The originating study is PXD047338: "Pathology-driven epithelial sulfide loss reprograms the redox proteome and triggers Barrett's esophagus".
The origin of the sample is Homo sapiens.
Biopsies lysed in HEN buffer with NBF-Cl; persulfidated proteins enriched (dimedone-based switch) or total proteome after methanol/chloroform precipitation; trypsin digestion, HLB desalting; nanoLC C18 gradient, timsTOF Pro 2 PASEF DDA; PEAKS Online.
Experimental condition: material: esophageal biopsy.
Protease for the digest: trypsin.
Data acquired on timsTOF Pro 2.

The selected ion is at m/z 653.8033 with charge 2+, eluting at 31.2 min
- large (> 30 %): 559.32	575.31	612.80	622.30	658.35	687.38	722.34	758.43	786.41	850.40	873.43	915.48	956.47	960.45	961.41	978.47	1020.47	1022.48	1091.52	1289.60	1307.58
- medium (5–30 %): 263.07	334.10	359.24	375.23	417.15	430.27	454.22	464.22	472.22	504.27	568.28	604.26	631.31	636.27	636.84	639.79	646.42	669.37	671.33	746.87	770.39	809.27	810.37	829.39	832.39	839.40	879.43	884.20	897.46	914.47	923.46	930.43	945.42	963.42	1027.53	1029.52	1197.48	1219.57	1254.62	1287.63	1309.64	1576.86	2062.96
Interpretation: NTAM[+15.9949]DAQEALAR (firm)
Chemical formula: C51H87N17O21S; Matched intensity: 25%; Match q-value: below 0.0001; Protein: Arginine/serine-rich coiled-coil protein 2 (RSRC2, Q7L4I2); Residues: 230-241; Protein's organism: Homo sapiens; Observed mass: 1305.592 Da
Identified fragments:
- 359.24: y3
- 430.27: y4
- 559.32: y5
- 687.38: y6
- 758.43: y7
- 873.43: y8
- 1020.47: y9
- 1091.52: y10
- 669.37: y6-H2O
- 956.47: y9-CH4SO
- 417.15: b4-NH3
Probable co-eluting peptide: ESLQQM[+15.9949]AEVTR (2+), giving y3 375.23, y4 504.27, y5 575.31, y7 850.40, y8 978.47